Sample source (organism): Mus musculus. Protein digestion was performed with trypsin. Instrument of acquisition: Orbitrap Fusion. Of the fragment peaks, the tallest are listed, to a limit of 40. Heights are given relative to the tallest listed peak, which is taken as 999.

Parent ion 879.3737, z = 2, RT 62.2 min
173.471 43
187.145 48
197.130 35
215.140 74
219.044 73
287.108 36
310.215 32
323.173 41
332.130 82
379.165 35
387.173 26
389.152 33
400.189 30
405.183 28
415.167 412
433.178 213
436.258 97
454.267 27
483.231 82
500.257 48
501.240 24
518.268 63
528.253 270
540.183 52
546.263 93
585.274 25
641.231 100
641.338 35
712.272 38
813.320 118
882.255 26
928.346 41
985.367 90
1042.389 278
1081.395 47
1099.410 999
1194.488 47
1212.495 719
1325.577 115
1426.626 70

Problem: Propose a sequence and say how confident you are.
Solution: GC(+58.01)ITIIGGGDTATC(+58.01)C(+58.01)AK
Reliability: almost certain, 99%

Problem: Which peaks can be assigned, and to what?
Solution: 187.145 [internal IT-CO] | 197.130 [internal IT-H2O] | 215.140 [internal IT] | 219.044 [b2] | 332.130 [b3] | 379.165 [y3] | 405.183 [a4] | 415.167 [b4-H2O] | 433.178 [b4] | 518.268 [a5] | 528.253 [b5-H2O] | 540.183 [y4] | 546.263 [b5] | 641.231 [y5] | 641.338 [b6-H2O] | 712.272 [y6] | 813.320 [y7] | 928.346 [y8] | 985.367 [y9] | 1042.389 [y10] | 1081.395 [y11-H2O] | 1099.410 [y11] | 1194.488 [y12-H2O] | 1212.495 [y12] | 1325.577 [y13] | 1426.626 [y14]

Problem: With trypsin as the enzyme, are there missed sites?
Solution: None present.

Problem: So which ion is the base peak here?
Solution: m/z 1099.410 is labelled y11, which refers to the last 11 residues (GGGDTATCCAK), charge 1+.

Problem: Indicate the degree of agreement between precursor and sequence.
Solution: Calc. m/z 879.3732, error +0.6 ppm.